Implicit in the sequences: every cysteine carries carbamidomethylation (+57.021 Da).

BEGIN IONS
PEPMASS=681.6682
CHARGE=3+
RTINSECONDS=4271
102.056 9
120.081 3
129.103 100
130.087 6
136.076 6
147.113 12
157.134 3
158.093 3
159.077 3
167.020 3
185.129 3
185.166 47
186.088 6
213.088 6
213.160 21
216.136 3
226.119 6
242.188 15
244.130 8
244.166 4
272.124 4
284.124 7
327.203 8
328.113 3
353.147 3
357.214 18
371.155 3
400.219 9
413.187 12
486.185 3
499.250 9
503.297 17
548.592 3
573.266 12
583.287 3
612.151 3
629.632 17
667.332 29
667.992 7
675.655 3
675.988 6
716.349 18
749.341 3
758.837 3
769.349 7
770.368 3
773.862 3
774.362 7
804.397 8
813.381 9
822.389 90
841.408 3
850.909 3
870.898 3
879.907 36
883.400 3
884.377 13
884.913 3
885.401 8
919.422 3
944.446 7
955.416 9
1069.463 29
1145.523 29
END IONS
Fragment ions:
147.113	y1
503.297	y4
804.397	y6
919.422	y7
1145.523	y9
573.266	y9(2+)
716.349	y12(2+)
773.862	y13(2+)
822.389	y14(2+)
548.592	y14(3+)
879.907	y15(2+)
629.632	y16(3+)
400.219	b3
770.368	b7
130.087	y1-NH3
813.381	y14-H2O(2+)
870.898	y15-H2O(2+)
129.103	a1
675.655	prec-H2O(3+)
675.988	prec-NH3(3+)
159.077	int AS
213.088	int DP
216.136	int SK
244.130	int KD
284.124	int PDA
328.113	int DPD
371.155	int PDAS
499.250	int PDASK
102.056	Imm-E
Peptide candidates:
#1 (+43.01)-IKDPDASKPEDWDERAK 99%
Modifications: carbamylation on the N-terminus
Elemental formula: C87H135N25O32
Monoisotopic mass: 2041.9705 Da
Error: +6.0 ppm
Matched intensity: 59%
Source protein: Calreticulin (CALR, P27797)
Organism: Homo sapiens
Residues whose order the peaks leave open: A6-S7, P9-E10, W12-D13, E14-A16

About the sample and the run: The sample originates from Homo sapiens. Sample details: method: Q Exactive, LC-MS/MS. Digestion enzyme: trypsin. Spectra were acquired by HCD fragmentation.